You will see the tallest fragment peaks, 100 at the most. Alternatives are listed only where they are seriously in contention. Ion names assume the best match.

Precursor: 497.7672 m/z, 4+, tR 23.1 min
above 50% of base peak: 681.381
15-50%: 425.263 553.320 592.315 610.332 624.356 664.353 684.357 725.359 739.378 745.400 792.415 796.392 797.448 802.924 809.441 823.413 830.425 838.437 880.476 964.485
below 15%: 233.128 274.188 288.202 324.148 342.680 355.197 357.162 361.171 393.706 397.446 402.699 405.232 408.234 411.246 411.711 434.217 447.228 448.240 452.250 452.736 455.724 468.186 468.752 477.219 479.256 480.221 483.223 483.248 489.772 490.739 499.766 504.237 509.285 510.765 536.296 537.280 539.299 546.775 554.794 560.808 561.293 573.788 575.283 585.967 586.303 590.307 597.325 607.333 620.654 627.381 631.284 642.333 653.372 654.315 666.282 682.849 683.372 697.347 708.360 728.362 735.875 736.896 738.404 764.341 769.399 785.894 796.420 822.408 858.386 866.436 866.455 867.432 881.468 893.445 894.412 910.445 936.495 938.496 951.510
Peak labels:
  288.202 y2
  425.263 y3
  553.320 y4
  624.356 y5
  681.381 y6
  809.441 y7
  880.476 y8
  951.510 y9
  745.400 y14²⁺
  802.924 y15²⁺
  838.437 y16²⁺
  620.654 y18³⁺
  554.794 b11²⁺
  590.307 b12²⁺
  682.849 b14²⁺
  479.256 b15³⁺
  408.234 y3-NH3
  536.296 y4-NH3
  607.333 y5-NH3
  664.353 y6-NH3
  792.415 y7-NH3
  573.788 y11-NH3²⁺
  736.896 y14-NH3²⁺
  510.765 b10-NH3²⁺
  483.223 internal PDAAQ
  610.332 internal PADGRL
Suggested sequence: KSPADGRLPDAAQGAQHIR
Chance of being right: 99%
Modifications: none
Calculated monoisotopic mass: 1987.0348 Da
Mass error: +2.5 ppm
Share of listed intensity explained: 43%
Cleavages seen: 12 of 18
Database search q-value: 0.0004
Order not fixed by the main ion series: S2-P3, G6-D10, I18-R19

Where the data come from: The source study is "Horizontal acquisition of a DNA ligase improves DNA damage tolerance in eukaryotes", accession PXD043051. The sample analysed here came from Adineta vaga. Experimental condition: material: whole animal soluble protein extract. enzyme=trypsin. Instrument | timsTOF Pro.